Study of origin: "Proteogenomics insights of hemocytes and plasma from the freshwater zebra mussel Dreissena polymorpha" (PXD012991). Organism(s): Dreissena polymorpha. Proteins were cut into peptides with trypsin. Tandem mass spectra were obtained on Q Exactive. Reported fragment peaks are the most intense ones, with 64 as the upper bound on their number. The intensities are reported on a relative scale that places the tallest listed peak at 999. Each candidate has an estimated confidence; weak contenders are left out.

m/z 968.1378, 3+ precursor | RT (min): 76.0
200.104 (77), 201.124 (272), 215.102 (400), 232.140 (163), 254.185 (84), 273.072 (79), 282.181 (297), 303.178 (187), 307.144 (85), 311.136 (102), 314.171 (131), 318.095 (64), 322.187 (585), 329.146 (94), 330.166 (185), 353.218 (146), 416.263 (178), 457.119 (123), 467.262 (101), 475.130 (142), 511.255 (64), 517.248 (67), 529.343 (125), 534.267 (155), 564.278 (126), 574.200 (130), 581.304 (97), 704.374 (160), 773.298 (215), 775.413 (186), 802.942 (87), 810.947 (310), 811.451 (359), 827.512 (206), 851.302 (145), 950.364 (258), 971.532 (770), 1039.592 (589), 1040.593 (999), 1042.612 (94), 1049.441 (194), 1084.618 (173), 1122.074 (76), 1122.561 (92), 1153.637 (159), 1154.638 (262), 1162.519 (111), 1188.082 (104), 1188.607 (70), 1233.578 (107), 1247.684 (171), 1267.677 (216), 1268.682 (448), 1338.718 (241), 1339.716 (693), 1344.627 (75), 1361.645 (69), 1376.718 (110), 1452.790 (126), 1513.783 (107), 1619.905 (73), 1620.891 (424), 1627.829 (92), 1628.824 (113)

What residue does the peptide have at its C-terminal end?
R, arginine.

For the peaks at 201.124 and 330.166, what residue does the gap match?
The match is glutamate (E): gap 129.042, residue mass 129.043.

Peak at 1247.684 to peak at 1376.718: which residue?
Gap of 129.034 observed, consistent with residue mass 129.043 for glutamate (E).

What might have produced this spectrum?
TVEAQMASDQTLNHEYLPVAGLPDFR
ID confidence: very strong
Lower-ranked matches: none

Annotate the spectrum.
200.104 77 ?
201.124 272 b2
215.102 400 ?
232.140 163 ?
254.185 84 ?
273.072 79 ?
282.181 297 ?
303.178 187 ?
307.144 85 ?
311.136 102 int EAQ-H2O
314.171 131 ?
318.095 64 ?
322.187 585 y2
329.146 94 int EAQ
330.166 185 b3
353.218 146 ?
416.263 178 ?
457.119 123 ?
467.262 101 ?
475.130 142 ?
511.255 64 b5-H2O
517.248 67 y4-NH3
529.343 125 ?
534.267 155 y4
564.278 126 ?
574.200 130 ?
581.304 97 ?
704.374 160 y6
773.298 215 ?
775.413 186 y7
802.942 87 ?
810.947 310 ?
811.451 359 ?
827.512 206 ?
851.302 145 ?
950.364 258 ?
971.532 770 y9
1039.592 589 ?
1040.593 999 ?
1042.612 94 ?
1049.441 194 ?
1084.618 173 y10
1122.074 76 y20²⁺
1122.561 92 ?
1153.637 159 ?
1154.638 262 ?
1162.519 111 b11
1188.082 104 ?
1188.607 70 ?
1233.578 107 ?
1247.684 171 y11
1267.677 216 ?
1268.682 448 ?
1338.718 241 ?
1339.716 693 ?
1344.627 75 ?
1361.645 69 ?
1376.718 110 y12
1452.790 126 ?
1513.783 107 y13
1619.905 73 ?
1620.891 424 ?
1627.829 92 y14
1628.824 113 y14 iso1

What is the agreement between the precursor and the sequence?
theoretical_mz=968.1395; error=-1.8 ppm.

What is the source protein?
Aspartate aminotransferase (DPMN_164092, A0A9D4ESB0), residues 54 to 79 (shared; other genes: 1).

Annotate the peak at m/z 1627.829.
You are looking at y14 at m/z 1627.829, which corresponds to the last 14 residues (NHEYLPVAGLPDFR), charge 1+.

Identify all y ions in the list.
y2, y4, y6, y7, y9, y10, y11, y12, y13, y14 and y20.